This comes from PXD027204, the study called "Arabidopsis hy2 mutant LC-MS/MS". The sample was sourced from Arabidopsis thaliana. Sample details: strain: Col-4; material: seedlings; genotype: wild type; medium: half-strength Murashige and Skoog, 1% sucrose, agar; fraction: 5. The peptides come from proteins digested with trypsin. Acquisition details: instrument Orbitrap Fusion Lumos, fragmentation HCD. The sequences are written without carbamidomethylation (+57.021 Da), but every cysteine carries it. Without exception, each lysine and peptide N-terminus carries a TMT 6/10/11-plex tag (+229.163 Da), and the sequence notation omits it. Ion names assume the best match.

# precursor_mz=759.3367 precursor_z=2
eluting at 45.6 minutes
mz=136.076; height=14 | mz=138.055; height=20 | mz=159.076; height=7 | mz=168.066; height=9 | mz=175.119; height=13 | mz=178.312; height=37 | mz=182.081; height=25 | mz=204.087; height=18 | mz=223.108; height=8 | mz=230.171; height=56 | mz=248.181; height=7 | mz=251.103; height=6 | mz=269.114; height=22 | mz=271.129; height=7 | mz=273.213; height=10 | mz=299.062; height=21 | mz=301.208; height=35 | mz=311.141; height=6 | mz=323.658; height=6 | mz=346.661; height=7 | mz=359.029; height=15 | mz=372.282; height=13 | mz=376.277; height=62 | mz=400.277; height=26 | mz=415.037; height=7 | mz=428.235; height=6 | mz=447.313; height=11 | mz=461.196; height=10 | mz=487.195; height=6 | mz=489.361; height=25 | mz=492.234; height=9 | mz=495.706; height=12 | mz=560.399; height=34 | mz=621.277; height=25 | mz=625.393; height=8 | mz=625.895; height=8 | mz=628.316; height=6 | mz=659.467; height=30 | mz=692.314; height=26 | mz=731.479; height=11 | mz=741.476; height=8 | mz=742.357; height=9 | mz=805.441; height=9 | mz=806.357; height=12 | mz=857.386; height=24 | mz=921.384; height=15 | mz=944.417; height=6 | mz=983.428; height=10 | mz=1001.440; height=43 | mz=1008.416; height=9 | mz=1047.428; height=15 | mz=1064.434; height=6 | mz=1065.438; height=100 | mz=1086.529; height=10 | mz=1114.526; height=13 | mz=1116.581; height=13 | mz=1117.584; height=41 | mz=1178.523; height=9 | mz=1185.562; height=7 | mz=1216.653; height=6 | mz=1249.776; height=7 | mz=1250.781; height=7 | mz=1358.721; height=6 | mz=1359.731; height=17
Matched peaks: 182.081 is y1, 269.114 is y2, 492.234 is b2, 621.277 is b3, 692.314 is b4, 806.357 is b5, 921.384 is b6, 1008.416 is b7, 1065.438 is b8, 1178.523 is b9, 251.103 is y2-H2O, 428.235 is b2-CH4SO, 628.316 is b4-CH4SO, 742.357 is b5-CH4SO, 857.386 is b6-CH4SO, 944.417 is b7-CH4SO, 1001.440 is b8-CH4SO, 1047.428 is b8-H2O, 1114.526 is b9-CH4SO, 1185.562 is b10-CH4SO, 136.076 is imm Y, 230.171 is tag ion
Peptide candidates:
1. M[Oxidation]DEANDSGLASY [high, 99%]
Chemical formula: C59[13C]4H97N14[15N]O26S; Calculated monoisotopic mass: 1516.6554 Da; Share of listed intensity explained: 42%; Backbone bonds with an ion: 10 of 11; Cleavage: one end was not made by the enzyme; Residues the ladder does not order: M1-D2